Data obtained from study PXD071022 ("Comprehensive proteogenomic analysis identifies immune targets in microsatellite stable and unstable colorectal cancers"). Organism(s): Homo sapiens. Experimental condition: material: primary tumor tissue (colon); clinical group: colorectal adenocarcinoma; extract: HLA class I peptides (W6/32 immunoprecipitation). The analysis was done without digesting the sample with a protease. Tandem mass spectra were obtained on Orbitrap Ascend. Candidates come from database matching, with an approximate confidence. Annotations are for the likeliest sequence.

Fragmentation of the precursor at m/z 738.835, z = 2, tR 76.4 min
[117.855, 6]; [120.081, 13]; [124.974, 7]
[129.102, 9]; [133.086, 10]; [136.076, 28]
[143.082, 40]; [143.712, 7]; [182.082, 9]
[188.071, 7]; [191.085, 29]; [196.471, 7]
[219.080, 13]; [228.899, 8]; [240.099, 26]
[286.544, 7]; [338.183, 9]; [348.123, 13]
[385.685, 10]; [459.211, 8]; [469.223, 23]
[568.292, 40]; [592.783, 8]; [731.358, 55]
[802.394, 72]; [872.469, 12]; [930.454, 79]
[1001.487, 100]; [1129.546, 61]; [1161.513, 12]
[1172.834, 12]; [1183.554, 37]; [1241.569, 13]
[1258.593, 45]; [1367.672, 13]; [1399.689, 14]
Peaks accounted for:
ion	m/z
y(1) +Y	182.082
y(2) +R	338.183
y(3) +M	469.223
y(4) +V	568.292
y(5) +Y	731.358
y(6) +A	802.394
y(7) +Q	930.454
y(8) +A	1001.487
y(9) +Q	1129.546
y(10) +E	1258.593
b(2) +SM	219.080
b(3) +E	348.123
y(10)-NH3	1241.569
a(2)	191.085
imm Y	136.076
Peptide: SMEQAQAYVMRY
Conf.: 0.99
Theoretical neutral mass: 1475.6537 Da; Intensity explained: 69%; Bonds covered: 10 of 11; Taxon: Homo sapiens